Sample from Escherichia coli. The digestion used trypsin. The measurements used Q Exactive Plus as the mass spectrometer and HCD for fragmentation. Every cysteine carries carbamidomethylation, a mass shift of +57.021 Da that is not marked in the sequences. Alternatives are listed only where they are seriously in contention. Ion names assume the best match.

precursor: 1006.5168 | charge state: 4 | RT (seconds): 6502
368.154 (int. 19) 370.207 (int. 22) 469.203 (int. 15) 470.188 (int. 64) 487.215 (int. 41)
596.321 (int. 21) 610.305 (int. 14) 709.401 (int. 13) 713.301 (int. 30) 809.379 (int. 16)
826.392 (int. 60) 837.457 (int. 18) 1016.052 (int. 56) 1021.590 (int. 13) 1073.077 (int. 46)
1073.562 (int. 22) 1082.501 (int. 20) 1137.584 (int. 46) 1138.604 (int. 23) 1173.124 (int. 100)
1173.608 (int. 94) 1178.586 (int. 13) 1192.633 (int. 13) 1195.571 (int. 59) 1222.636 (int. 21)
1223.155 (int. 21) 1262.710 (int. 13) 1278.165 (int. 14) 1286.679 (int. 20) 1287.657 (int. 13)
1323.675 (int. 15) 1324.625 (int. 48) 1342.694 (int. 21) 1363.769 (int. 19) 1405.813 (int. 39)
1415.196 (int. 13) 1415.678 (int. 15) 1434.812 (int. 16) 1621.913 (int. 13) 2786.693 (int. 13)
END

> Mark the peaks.
596.321 [y5], 709.401 [y6 +L], 837.457 [y7 +Q], 1021.590 [y9 +AL], 1262.710 [y11 +QL], 1363.769 [y12 +T], 1434.812 [y13 +A], 1016.052 [y19++], 1073.077 [y20++ +N], 1137.584 [y21++ +E], 1173.124 [y22++ +A], 1222.636 [y23++ +V], 1286.679 [y24++ +Q], 487.215 [b5], 713.301 [b7 +PE], 826.392 [b8 +I], 1082.501 [b10 +QQ], 1195.571 [b11 +L], 1323.675 [b12 +Q], 1278.165 [y24-NH3++], 368.154 [b4-H2O], 469.203 [b5-H2O], 470.188 [b5-NH3], 809.379 [b8-NH3], 1178.586 [b11-NH3], 370.207 [IQQ internal]

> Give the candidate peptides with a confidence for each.
QAADTPEIQQLQQQVAENPEDAALATQLALQLHQVGR [0.99]

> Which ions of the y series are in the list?
y5, y6, y7, y9, y11, y12, y13, y19, y20, y21, y22, y23 and y24.